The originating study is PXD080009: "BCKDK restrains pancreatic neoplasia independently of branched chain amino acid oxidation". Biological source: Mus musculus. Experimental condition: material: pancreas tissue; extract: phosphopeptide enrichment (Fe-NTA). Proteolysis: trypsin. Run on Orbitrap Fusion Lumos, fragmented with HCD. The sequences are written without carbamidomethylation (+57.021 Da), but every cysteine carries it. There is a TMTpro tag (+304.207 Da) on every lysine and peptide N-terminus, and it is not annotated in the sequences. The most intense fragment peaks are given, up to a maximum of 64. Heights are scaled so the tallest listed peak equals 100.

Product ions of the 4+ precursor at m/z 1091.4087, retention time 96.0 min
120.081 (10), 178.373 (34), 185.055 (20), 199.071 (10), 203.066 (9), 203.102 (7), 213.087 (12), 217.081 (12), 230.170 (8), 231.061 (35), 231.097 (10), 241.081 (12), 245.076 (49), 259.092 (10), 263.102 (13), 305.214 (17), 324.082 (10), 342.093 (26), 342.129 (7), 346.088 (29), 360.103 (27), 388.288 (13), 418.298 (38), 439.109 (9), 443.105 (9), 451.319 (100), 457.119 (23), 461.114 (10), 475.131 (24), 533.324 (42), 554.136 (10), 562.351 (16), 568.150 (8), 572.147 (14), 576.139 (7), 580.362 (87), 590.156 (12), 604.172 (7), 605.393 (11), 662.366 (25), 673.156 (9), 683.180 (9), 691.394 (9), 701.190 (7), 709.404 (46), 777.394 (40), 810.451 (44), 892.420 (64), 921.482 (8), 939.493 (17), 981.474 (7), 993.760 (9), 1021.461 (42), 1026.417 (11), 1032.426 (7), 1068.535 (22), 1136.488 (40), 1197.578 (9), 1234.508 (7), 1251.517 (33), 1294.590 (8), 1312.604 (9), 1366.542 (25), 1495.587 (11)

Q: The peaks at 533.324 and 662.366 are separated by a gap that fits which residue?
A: Gap of 129.042 observed, consistent with residue mass 129.043 for glutamate (E).

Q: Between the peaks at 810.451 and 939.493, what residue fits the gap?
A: With a residue mass of 129.043, glutamate (E) matches the gap of 129.042.

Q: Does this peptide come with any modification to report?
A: No, nothing to report.

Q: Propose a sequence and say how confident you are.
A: LDEDDEDDDEDDEDDEDDDDDDFDEEETEEK 0.99

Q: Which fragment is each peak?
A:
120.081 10 imm F
178.373 34 none
185.055 20 none
199.071 10 none
203.066 9 internal DD-28
203.102 7 internal ET-28
213.087 12 internal ET-18
217.081 12 internal DE-28
230.170 8 none
231.061 35 internal DD
231.097 10 internal ET
241.081 12 internal EE-18
245.076 49 internal DE
259.092 10 internal EE
263.102 13 internal DF
305.214 17 whole tag
324.082 10 none
342.093 26 internal DED-18
342.129 7 none
346.088 29 internal DDD
360.103 27 internal DED
388.288 13 none
418.298 38 b(1)
439.109 9 none
443.105 9 none
451.319 100 y(1)
457.119 23 none
461.114 10 internal DDDD
475.131 24 internal DEDD
533.324 42 b(2)
554.136 10 none
562.351 16 y(2)-18
568.150 8 none
572.147 14 none
576.139 7 none
580.362 87 y(2)
590.156 12 none
604.172 7 none
605.393 11 none
662.366 25 b(3)
673.156 9 none
683.180 9 none
691.394 9 y(3)-18
701.190 7 none
709.404 46 y(3)
777.394 40 b(4)
810.451 44 y(4)
892.420 64 b(5)
921.482 8 y(5)-18
939.493 17 y(5)
981.474 7 none
993.760 9 none
1021.461 42 b(6)
1026.417 11 none
1032.426 7 none
1068.535 22 y(6)
1136.488 40 b(7)
1197.578 9 y(7)
1234.508 7 none
1251.517 33 b(8)
1294.590 8 y(8)-18
1312.604 9 y(8)
1366.542 25 b(9)
1495.587 11 b(10)

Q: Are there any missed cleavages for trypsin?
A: No.